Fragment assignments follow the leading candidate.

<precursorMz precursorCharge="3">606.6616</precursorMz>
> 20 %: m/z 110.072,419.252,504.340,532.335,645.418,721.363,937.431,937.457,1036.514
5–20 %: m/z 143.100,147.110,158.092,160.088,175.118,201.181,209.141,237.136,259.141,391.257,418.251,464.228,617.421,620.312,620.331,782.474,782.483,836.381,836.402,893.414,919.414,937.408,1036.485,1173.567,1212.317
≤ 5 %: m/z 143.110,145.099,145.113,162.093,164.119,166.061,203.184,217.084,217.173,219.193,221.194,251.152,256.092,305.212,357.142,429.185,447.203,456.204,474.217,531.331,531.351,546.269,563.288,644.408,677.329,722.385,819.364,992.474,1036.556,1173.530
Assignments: 419.252 = b1, 110.072 = Imm-H, 532.335 = b2, 645.418 = b3, 721.363 = y7, 937.431 = y9, 504.340 = a2, 1036.514 = y10, 617.421 = a3, 175.118 = y1, 782.483 = b4, 836.402 = y8, 620.312 = y6, 259.141 = y2-NH3, 1173.567 = y11, 391.257 = a1, 464.228 = y4, 919.414 = y9-H2O, 158.092 = y1-NH3, 305.212 = tag ion, 447.203 = y4-NH3, 546.269 = y5-NH3, 819.364 = y8-NH3, 563.288 = y5
Hits:
1. [iTRAQ8plex]-NLLHVTDTGVGMTR (prob. 99%)
Modifications: an iTRAQ 8-plex tag on the N-terminus; Monoisotopic mass: 1816.9772 Da; Precursor error: -7.8 ppm; Cleavages seen: 11 of 13; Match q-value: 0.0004; Organism: Mus musculus; Order not shown by the fragments: G11-T13

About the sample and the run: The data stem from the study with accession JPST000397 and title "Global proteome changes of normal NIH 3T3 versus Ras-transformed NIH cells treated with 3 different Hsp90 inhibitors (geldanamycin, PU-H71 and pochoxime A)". Taxonomy: Mus musculus. Conditions of this sample: material: cultured fibroblast cells; time: 24 h treatment; medium: DMEM with 10% fetal bovine serum; mixed in run: normal NIH-3T3 and Ras-transformed NIH-3T3 cells treated with vehicle (DMSO), geldanamycin, PU-H71 or pochoxime A. Digested with trypsin. Source instrument: TripleTOF 5600.